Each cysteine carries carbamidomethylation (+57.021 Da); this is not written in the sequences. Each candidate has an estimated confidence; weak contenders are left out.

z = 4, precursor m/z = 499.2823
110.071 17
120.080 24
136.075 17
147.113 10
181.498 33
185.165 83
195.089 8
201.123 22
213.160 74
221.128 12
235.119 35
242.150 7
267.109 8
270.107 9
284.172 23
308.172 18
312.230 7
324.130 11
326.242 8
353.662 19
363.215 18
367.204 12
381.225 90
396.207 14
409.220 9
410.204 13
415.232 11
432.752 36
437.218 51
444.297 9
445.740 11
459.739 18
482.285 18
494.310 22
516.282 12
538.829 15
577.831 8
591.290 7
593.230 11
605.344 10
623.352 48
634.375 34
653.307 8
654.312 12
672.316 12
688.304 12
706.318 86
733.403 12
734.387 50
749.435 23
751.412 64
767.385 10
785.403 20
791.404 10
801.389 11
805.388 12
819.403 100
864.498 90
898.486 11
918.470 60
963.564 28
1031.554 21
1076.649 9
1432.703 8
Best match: LGHEPGDLVLVIQELPHK
Confidence: near certain, 99%
Calculated monoisotopic mass: 1993.0997 Da | Explained intensity: 80% | Bond coverage: 14 of 17 | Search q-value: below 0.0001 | From protein: DnaJ protein, putative (TGME49_258390, A0A125YTQ1) | Residues: 274-291 | Precursor neutral mass: 1993.100 Da | Residues the ladder does not order: L1-H3, P5-G6
Fragment matches: H immonium 110.071, y_1+ 147.113, internal-LV-CO 185.165, internal-GH 195.089, internal-LV 213.160, internal-PH 235.119, internal-IQ 242.150, internal-HE 267.109, internal-PGD 270.107, y_2+ 284.172, b_3+ 308.172, internal-VLV 312.230, internal-GHE 324.130, internal-LVL 326.242, b_7++ 353.662, y_3-H2O+ 363.215, y_6-H2O++ 367.204, y_3+ 381.225, a_4+ 409.220, b_8++ 410.204, y_7++ 432.752, b_4+ 437.218, b_9++ 459.739, y_8++ 482.285, y_4+ 494.310, b_10++ 516.282, y_9++ 538.829, b_6+ 591.290, y_5-H2O+ 605.344, y_5+ 623.352, b_7-H2O+ 688.304, b_7+ 706.318, y_6-H2O+ 733.403, y_6-NH3+ 734.387, y_6+ 751.412, a_8+ 791.404, b_8-H2O+ 801.389, b_8+ 819.403, y_7+ 864.498, b_9+ 918.470, y_8+ 963.564, b_10+ 1031.554, y_9+ 1076.649

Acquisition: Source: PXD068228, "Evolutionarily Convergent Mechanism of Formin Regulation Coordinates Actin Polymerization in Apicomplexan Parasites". This sample is of Toxoplasma gondii ME49 origin. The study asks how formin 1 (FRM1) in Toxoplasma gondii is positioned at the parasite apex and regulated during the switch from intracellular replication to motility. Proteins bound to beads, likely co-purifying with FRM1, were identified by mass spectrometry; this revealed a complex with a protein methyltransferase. Digest: trypsin. The peptides were measured on Orbitrap Eclipse.